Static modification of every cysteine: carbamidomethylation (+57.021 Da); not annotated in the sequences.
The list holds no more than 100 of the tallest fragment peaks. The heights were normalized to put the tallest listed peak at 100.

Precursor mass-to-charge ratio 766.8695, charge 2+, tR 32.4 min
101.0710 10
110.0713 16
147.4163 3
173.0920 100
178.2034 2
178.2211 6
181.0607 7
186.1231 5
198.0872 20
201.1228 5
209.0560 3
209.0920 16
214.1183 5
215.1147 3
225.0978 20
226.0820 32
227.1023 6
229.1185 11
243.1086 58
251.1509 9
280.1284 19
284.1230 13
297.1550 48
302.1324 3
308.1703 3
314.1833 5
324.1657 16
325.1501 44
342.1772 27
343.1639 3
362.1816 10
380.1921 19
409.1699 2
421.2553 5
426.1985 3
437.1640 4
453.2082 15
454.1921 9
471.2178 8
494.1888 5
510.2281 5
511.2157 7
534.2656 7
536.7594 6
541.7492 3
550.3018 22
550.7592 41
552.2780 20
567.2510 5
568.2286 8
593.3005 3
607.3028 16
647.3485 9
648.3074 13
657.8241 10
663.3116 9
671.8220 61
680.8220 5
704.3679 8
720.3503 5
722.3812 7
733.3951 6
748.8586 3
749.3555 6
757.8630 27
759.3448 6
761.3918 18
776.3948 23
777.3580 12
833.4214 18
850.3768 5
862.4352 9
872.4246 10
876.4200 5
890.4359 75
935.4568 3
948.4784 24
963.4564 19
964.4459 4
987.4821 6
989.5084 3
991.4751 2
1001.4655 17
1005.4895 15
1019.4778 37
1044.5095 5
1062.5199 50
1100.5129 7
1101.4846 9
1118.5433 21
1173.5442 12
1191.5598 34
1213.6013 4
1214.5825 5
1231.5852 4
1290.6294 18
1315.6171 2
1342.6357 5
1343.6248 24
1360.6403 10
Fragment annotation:
y2 173.0920
y3 302.1324
y5 552.2780
y7 722.3812
y9 948.4784
y10 1005.4895
y11 1062.5199
y12 1191.5598
y13 1290.6294
b2 243.1086
b3 342.1772
b4 471.2178
b12 1231.5852
b13 1360.6403
b13(2+) 680.8220
y3-H2O 284.1230
y5-H2O 534.2656
y6-H2O 647.3485
y7-H2O 704.3679
y8-H2O 833.4214
y10-H2O 987.4821
y11-H2O 1044.5095
y12-H2O 1173.5442
b2-H2O 225.0978
b2-NH3 226.0820
b3-H2O 324.1657
b3-NH3 325.1501
b4-H2O 453.2082
b4-NH3 454.1921
b5-H2O 510.2281
b5-NH3 511.2157
b6-H2O 567.2510
b6-NH3 568.2286
b9-H2O 850.3768
b10-H2O 963.4564
b10-NH3 964.4459
b11-H2O 1100.5129
b11-NH3 1101.4846
b11-H2O(2+) 550.7592
b12-H2O 1213.6013
b12-NH3 1214.5825
b12-H2O(2+) 607.3028
b13-H2O 1342.6357
b13-NH3 1343.6248
b13-H2O(2+) 671.8220
b14-H2O(2+) 720.3503
a1 101.0710
a2 215.1147
a3 314.1833
p-H2O(2+) 757.8630
int NV-CO 186.1231
int VE-CO 201.1228
int PE-H2O 209.0920
int NV 214.1183
int PE 227.1023
int VE 229.1185
int LH 251.1509
int GLH 308.1703
int NVE 343.1639
int HLE-H2O 362.1816
int HLE 380.1921
int GLHL 421.2553
imm H 110.0713
Candidate: QNVEGGPEGLHLEPG (99%)
Modified residues: none
Elemental formula: C65H101N19O24
Bond coverage: 9 of 14
Precursor neutral mass: 1531.724 Da
Specificity: one end was not made by the enzyme

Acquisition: Experimental condition: run type: standard; material: synthetic tryptic peptide pool. MS2 spectra: HCD, acquired on Orbitrap Fusion ETD. Source: synthetic peptides.